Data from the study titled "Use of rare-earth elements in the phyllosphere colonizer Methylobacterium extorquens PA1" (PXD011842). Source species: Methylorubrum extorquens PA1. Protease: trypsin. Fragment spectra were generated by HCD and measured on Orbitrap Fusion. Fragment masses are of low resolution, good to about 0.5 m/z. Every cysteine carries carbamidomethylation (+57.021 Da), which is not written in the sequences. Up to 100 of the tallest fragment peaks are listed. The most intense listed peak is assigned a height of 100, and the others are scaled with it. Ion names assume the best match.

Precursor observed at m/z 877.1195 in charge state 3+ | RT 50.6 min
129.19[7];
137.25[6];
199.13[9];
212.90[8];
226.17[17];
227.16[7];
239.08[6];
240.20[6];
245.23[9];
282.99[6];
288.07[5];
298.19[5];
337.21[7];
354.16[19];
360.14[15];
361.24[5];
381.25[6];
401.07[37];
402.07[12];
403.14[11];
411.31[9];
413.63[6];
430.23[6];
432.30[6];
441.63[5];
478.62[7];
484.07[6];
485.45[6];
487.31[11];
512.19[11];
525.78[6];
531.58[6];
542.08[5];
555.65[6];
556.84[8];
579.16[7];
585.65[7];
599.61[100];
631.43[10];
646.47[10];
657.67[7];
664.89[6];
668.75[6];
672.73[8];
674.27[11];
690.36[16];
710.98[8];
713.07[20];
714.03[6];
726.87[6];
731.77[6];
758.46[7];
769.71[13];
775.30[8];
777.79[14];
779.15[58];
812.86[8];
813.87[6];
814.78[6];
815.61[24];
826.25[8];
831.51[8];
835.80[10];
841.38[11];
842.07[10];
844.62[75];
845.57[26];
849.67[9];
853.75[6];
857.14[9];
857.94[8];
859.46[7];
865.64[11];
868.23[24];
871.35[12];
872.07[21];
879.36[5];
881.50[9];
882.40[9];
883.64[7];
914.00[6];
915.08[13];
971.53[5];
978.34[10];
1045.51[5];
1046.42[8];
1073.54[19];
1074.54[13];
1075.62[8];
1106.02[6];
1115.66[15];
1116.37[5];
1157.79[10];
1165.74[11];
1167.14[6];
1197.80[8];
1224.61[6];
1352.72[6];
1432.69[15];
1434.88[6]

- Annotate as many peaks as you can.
  y4+	432.30
y6+ +IT	646.47
y8+ +PT	844.62
y11+ +PQK	1197.80
y11++	599.61
y14++ +PFD	779.15
y16++ +GV	857.14
y17++ +N	914.00
y18++ +K	978.34
y21++ +TCN	1165.74
y21+++	777.79
b4+	401.07
b10+	1073.54
b13+ +PFD	1432.69
parent-H2O+++	871.35
b4+ isotope	402.07
y8+ isotope	845.57
b10+ isotope	1074.54

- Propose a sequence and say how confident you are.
  ADITCNKNGVPFDPQKPTITSGIR
Reliability: 99%

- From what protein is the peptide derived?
  Serine hydroxymethyltransferase (glyA, A9VYW6), residues 351 to 374.